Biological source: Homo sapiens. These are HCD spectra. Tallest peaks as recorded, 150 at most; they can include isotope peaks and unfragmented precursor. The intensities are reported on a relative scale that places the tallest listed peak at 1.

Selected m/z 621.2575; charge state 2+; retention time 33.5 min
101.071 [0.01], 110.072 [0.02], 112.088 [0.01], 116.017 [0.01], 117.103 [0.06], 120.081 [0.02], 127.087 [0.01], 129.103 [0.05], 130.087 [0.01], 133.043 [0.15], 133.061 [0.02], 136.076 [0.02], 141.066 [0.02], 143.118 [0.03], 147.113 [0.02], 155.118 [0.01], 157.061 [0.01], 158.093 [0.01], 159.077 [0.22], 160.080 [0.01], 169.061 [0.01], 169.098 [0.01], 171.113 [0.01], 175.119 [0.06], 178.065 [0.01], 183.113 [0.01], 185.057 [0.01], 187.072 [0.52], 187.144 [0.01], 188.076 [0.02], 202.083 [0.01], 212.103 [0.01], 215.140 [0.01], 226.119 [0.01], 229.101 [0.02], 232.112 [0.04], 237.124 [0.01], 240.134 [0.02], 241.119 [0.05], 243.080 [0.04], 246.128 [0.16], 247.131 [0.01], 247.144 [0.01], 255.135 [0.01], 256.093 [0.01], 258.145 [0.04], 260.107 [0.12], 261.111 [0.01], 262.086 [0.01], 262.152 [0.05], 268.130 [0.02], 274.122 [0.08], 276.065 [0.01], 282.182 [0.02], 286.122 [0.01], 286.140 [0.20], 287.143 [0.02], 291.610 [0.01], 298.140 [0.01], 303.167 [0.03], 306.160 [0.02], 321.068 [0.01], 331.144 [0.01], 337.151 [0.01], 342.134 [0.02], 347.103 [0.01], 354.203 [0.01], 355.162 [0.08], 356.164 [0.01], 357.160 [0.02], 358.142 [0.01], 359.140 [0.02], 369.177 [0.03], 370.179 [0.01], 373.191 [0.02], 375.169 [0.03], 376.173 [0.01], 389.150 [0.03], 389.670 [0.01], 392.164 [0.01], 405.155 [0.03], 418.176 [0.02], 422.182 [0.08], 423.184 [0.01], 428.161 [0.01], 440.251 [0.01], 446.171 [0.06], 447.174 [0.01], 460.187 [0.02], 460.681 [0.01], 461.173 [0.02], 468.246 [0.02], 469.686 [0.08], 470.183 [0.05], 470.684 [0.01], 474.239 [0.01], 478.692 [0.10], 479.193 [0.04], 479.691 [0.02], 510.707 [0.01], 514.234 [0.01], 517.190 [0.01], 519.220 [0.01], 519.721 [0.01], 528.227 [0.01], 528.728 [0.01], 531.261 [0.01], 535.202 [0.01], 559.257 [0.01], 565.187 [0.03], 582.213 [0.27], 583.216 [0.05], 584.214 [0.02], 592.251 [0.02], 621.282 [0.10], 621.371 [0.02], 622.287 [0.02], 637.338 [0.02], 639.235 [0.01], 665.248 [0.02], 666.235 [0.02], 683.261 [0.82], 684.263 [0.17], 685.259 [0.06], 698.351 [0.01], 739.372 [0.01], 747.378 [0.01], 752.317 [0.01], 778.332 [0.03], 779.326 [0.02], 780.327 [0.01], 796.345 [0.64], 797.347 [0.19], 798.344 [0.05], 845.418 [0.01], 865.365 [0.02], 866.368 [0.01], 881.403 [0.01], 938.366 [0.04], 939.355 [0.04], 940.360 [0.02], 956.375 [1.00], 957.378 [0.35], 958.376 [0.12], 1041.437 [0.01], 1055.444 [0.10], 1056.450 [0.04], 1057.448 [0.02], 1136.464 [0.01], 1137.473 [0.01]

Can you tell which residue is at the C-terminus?
R = arginine.

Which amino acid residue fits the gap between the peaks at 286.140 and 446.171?
Observed difference: 160.031. Matching residue: cysteine (C) with carbamidomethylation. Residue mass: 160.031.

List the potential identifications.
- DAVC(cam)LTC(cam)C(cam)SR, probability 0.99

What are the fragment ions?
  112.088 immonium R-NH3
  133.043 immonium C(cam)
  143.118 AV-CO internal
  158.093 y1-NH3
  159.077 a2
  160.080 a2 13C
  169.061 b2-H2O
  171.113 AV internal
  175.119 y1
  187.072 b2
  187.144 LT-CO internal
  188.076 b2 13C
  215.140 LT internal
  232.112 VC(cam)-CO internal
  246.128 C(cam)L-CO internal
  247.131 C(cam)L-CO internal 13C
  258.145 a3
  260.107 VC(cam) internal
  261.111 VC(cam) internal 13C
  262.086 TC(cam) internal
  262.152 y2
  268.130 b3-H2O
  274.122 C(cam)L internal
  286.140 b3
  287.143 b3 13C
  321.068 C(cam)C(cam) internal
  331.144 AVC(cam) internal
  342.134 y5(2+)
  357.160 C(cam)LT-H2O internal
  373.191 VC(cam)L internal
  375.169 C(cam)LT internal
  376.173 C(cam)LT internal 13C
  389.670 y6-H2O(2+)
  405.155 y3-NH3
  418.176 a4
  422.182 y3
  423.184 y3 13C
  428.161 b4-H2O
  446.171 b4
  447.174 b4 13C
  469.686 y7-H2O(2+)
  474.239 VC(cam)LT internal
  478.692 y7(2+)
  479.193 y7(2+) 13C
  479.691 y7(2+) 13C2
  519.220 y8-H2O(2+)
  519.721 y8-H2O(2+) 13C
  528.227 y8(2+)
  528.728 y8(2+) 13C
  531.261 a5
  535.202 C(cam)LTC(cam) internal
  559.257 b5
  565.187 y4-NH3
  582.213 y4
  583.216 y4 13C
  584.214 y4 13C2
  665.248 y5-H2O
  666.235 y5-NH3
  683.261 y5
  684.263 y5 13C
  778.332 y6-H2O
  796.345 y6
  797.347 y6 13C
  798.344 y6 13C2
  938.366 y7-H2O
  939.355 y7-NH3
  940.360 y7-NH3 13C
  956.375 y7
  957.378 y7 13C
  958.376 y7 13C2
  1055.444 y8
  1056.450 y8 13C
  1057.448 y8 13C2

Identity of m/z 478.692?
m/z 478.692 = y7(2+); the last 7 residues (CLTCCSR), charge 2+.